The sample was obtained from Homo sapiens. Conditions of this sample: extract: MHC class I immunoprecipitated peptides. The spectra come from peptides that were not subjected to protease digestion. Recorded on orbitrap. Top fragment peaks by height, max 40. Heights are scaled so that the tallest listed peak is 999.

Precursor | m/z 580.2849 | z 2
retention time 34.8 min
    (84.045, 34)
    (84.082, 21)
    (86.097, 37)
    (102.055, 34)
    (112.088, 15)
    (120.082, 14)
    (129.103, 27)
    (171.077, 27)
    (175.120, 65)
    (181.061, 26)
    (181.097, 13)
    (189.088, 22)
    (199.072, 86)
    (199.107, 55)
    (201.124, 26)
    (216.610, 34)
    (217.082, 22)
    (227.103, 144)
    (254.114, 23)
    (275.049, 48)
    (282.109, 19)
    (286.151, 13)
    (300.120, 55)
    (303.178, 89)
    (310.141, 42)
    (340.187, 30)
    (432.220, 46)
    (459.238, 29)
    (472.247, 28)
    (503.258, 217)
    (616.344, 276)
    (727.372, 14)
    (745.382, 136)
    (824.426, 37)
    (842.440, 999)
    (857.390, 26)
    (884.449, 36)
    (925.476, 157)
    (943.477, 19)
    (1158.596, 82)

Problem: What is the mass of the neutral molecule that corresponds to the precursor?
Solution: 1158.555 Da [(m/z − 1.00728) × 2].

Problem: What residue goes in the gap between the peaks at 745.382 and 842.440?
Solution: That is a gap of 97.058, so it matches proline (P) (residue mass 97.053).

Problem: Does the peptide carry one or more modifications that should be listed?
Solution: No.

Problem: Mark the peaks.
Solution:
* 175.120 = y1 +R
* 303.178 = y2 +Q
* 432.220 = y3 +E
* 503.258 = y4 +A
* 616.344 = y5 +I
* 745.382 = y6 +E
* 842.440 = y7 +P
* 943.477 = y8 +T
* 472.247 = y8++
* 217.082 = b2 +ES
* 857.390 = b8
* 286.151 = y2-NH3
* 727.372 = y6-H2O
* 824.426 = y7-H2O
* 925.476 = y8-H2O
* 199.072 = b2-H2O
* 300.120 = b3-H2O
* 102.055 = a1
* 189.088 = a2
* 181.097 = TP-H2O internal
* 199.107 = TP internal
* 227.103 = PE internal
* 340.187 = PEI internal
* 84.045 = imm. E-H2O
* 86.097 = imm. L/I
* 112.088 = imm. R-NH3

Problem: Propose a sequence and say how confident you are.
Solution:
1) ESTPEIAEQR (0.99)

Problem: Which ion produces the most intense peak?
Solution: The signal at m/z 842.440 is annotated y7: the last 7 residues (PEIAEQR), charge 1+.

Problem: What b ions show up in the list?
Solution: b2 and b8.

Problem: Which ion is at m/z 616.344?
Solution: The signal at m/z 616.344 corresponds to y5, namely the last 5 residues (IAEQR), charge 1+.

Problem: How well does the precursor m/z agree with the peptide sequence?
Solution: The error is +3.1 ppm relative to the theoretical m/z of 580.2831.